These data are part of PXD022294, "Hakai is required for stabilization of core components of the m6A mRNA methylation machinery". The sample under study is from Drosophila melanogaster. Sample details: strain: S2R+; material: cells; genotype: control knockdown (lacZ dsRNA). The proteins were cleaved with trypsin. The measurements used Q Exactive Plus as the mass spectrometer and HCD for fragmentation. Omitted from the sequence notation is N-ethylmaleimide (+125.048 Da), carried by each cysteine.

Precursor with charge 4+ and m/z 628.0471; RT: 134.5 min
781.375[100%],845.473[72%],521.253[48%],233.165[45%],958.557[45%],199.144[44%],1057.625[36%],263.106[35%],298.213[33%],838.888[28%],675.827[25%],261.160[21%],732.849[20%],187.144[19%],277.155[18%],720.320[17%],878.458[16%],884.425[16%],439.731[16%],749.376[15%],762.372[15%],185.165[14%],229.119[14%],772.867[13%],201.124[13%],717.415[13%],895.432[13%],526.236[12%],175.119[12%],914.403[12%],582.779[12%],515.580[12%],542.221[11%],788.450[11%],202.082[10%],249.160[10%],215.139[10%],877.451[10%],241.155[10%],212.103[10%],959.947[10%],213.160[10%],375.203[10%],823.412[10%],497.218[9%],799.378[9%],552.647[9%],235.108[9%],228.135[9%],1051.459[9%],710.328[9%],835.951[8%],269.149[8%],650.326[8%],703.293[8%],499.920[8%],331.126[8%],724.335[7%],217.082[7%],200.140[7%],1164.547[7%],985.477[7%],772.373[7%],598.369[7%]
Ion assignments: y2 263.106 | y4 497.218 | y7 799.378 | y8 914.403 | y9 1051.459 | y9(2+) 526.236 | y10 1164.547 | y10(2+) 582.779 | y12(2+) 675.827 | y13(2+) 732.849 | y14(2+) 781.375 | y14(3+) 521.253 | y15(2+) 838.888 | y16(2+) 895.432 | y17(2+) 959.947 | b2 261.160 | b3 375.203 | b6 720.320 | y13-17(2+) 724.335 | y14-64(2+) 749.376 | y14-18(2+) 772.373 | y14-17(2+) 772.867 | b6-17 703.293 | a2 233.165 | internal VL-28 185.165 | internal LN-28 200.140 | internal LD-28 201.124 | internal NS 202.082 | internal PN 212.103 | internal VL 213.160 | internal SE 217.082 | internal LN 228.135 | internal LD 229.119 | internal NSE 331.126
Proposed peptides:
#1 FLNSEELDPNSVLHDSSKPHPM[Oxidation], 0.95
Explained intensity: 54%; Backbone bonds with an ion: 14 of 21; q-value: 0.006; Protein match: ABC-type glutathione-S-conjugate transporter (MRP, Q7KTC0); Residues: 628-649; Protein's organism: Drosophila melanogaster; Peptide ends: one end was not made by the enzyme; Order not fixed by the main ion series: F1-L2, S4-E5, S11-V12, S16-K18, P19-H20, P21-M22